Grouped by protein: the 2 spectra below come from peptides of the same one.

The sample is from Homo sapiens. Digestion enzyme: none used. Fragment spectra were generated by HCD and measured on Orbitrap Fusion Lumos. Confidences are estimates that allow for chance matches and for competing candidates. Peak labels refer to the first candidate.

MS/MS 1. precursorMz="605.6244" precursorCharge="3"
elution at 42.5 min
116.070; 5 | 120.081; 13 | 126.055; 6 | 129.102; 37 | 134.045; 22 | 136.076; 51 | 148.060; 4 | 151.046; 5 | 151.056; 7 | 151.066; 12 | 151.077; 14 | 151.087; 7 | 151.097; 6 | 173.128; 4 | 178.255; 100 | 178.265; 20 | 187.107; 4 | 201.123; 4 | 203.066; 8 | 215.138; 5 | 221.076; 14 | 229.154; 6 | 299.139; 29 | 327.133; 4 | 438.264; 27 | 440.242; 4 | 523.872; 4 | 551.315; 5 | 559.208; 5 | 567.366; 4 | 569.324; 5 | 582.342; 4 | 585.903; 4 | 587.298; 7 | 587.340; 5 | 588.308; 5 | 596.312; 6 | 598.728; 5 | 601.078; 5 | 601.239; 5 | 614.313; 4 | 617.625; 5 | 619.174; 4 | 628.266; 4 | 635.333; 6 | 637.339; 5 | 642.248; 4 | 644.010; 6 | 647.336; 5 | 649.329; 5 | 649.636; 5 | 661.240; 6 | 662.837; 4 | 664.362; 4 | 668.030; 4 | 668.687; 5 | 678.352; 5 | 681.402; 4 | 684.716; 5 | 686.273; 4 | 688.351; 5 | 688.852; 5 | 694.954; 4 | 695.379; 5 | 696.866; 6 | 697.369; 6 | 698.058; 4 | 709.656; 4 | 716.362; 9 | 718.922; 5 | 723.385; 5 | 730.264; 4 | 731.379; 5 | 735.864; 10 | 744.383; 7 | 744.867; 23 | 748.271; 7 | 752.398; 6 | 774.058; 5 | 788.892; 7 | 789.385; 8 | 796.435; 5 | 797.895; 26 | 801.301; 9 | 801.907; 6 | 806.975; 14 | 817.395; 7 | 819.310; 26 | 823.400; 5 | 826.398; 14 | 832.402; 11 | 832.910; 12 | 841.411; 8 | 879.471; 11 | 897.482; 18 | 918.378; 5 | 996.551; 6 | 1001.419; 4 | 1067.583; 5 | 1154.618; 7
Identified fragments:
134.045: y1 +D
221.076: y2 +S
661.240: y6
748.271: y7 +S
819.310: y8 +A
918.378: y9 +V
744.867: y14²⁺
826.398: y15²⁺ +Y
327.133: b2 +YY
596.312: b4 +LR
695.379: b5 +V
796.435: b6 +T
897.482: b7 +T
996.551: b8 +V
1067.583: b9 +A
1154.618: b10 +S
696.866: b12²⁺ +HT
797.895: b14²⁺ +SD
841.411: b15²⁺ +S
203.066: y2-H2O
730.264: y7-H2O
801.301: y8-H2O
1001.419: y10-H2O
735.864: y14-H2O²⁺
817.395: y15-H2O²⁺
879.471: b7-H2O
440.242: b7-H2O²⁺
637.339: b11-H2O²⁺
688.351: b12-NH3²⁺
731.379: b13-H2O²⁺
788.892: b14-H2O²⁺
789.385: b14-NH3²⁺
832.402: b15-H2O²⁺
299.139: a2
173.128: internal-VT-CO
201.123: internal-VT
136.076: Y immonium
688.852: b12-NH3²⁺ iso1
697.369: b12²⁺ iso1
832.910: b15-H2O²⁺ iso1
Best match: YYLRVTTVASHTSDSD, probability 99%

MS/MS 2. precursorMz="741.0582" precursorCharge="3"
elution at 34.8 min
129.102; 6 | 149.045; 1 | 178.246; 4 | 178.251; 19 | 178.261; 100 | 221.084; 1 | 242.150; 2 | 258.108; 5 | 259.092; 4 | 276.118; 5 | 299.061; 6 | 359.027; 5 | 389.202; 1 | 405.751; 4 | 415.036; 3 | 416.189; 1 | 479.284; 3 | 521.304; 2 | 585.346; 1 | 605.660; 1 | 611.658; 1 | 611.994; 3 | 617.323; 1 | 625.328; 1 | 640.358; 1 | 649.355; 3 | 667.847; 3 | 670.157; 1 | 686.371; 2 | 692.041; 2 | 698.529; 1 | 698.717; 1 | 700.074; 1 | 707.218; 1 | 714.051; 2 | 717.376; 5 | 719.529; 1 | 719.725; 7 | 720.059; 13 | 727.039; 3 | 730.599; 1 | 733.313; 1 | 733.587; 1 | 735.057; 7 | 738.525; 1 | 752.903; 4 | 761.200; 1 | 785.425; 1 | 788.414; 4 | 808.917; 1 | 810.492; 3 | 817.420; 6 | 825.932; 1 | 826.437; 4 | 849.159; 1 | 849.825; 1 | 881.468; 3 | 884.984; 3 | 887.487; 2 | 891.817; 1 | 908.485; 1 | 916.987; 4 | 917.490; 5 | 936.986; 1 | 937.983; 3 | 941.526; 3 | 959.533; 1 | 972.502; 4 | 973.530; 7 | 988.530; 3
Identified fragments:
276.118: y2 +QE
389.202: y3 +L
717.376: y6 +EKA
788.414: y7 +A
887.487: y8 +V
988.530: y9 +T
585.346: b5
810.492: b7 +PK
405.751: b7²⁺
479.284: b8²⁺ +F
617.323: b10²⁺ +M[Oxidation]E
667.847: b11²⁺ +T
752.903: b13²⁺ +VA
817.420: b14²⁺ +E
881.468: b15²⁺ +K
916.987: b16²⁺ +A
973.530: b17²⁺ +L
258.108: y2-H2O
259.092: y2-NH3
719.725: p-CH4SO³⁺
735.057: p-H2O³⁺
720.059: p-CH4SO³⁺ iso1
917.490: b16²⁺ iso1
Best match: VSRKNPKFM[Oxidation]ETVAEKALQE, probability 99%

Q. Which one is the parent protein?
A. Clusterin (CLU, P10909).

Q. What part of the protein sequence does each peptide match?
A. YYLRVTTVASHTSDSD (382-397), VSRKNPKFMETVAEKALQE (423-441).

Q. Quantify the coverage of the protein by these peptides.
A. 35 out of 449 residues (8%).